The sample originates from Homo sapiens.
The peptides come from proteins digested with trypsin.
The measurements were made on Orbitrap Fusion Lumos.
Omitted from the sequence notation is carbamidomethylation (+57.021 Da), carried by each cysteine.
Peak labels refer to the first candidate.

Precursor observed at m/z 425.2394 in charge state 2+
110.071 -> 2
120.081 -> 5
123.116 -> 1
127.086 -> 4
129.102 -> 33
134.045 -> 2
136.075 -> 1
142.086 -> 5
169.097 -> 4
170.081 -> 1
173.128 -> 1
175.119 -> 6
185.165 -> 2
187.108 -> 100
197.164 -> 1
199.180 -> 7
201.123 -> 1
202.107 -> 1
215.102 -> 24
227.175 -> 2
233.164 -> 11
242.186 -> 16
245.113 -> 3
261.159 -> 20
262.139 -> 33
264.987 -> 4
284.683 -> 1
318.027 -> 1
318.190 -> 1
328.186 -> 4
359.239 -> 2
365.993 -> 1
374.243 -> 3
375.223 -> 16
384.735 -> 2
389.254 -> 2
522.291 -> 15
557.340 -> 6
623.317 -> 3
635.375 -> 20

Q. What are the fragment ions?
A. y1 +D 134.045, y2 +K 262.139, y3 +L 375.223, y4 +F 522.291, y5 +L 635.375, y5^2 318.190, b2 +DV 215.102, b3 +L 328.186, y2-NH3 245.113, a2 187.108, internal LF-CO 233.164, internal LK 242.186, internal LF 261.159, internal LFL 374.243, internal FLK 389.254, immonium F 120.081

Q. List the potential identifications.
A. DVLFLKD (confidence 98%)

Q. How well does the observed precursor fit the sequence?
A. Theory gives m/z 425.2395; the error is then -0.1 ppm.